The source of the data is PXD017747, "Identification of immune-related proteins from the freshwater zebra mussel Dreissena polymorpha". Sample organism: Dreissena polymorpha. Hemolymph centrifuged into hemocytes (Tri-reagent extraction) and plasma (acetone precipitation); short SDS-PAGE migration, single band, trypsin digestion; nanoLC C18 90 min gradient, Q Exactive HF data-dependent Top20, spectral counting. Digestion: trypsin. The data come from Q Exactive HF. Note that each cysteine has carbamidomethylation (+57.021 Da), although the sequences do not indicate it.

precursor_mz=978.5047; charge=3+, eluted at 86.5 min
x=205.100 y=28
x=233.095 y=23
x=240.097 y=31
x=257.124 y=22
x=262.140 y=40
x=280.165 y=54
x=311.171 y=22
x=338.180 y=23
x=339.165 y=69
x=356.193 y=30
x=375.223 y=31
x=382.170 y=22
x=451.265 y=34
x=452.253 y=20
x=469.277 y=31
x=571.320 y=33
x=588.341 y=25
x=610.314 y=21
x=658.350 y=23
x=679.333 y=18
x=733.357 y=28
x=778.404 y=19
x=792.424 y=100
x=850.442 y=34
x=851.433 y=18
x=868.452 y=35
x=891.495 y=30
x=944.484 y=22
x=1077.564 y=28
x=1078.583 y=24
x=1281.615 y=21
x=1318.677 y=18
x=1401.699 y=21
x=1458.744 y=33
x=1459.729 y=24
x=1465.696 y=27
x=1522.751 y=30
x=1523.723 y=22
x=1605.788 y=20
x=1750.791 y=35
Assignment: QQVLPGASSPLSVFGPSGM[Oxidation]WVGFNVIDK (0.99)
Modified residues: oxidation on M19
Molecular formula: C134H205N33O39S
Intensity explained: 64%
Bond coverage: 14 of 27
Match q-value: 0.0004
Protein match: NTR domain-containing protein (DPMN_172131, A0A9D4E2J1)
Location: 566-593
Order not shown by the fragments: P5-S9, P10-L11, S12-F14, P16-S17, G18-M19, G22-F23, N24-V25, D27-K28
Peak labels: 240.10: b(2)-NH3, 257.12: b(2), 262.14: y(2), 338.18: b(3)-H2O, 339.17: b(3)-NH3, 356.19: b(3), 375.22: y(3), 451.27: b(4)-H2O, 452.25: b(4)-NH3, 469.28: b(4), 588.34: y(5), 733.36: y(13)++, 792.42: y(7), 850.44: b(9)-H2O, 851.43: b(9)-NH3, 868.45: b(9), 891.50: y(8), 1077.56: y(9), 1078.58: b(11), 1281.62: y(11), 1458.74: y(14)-CH4SO, 1465.70: y(13), 1522.75: y(14)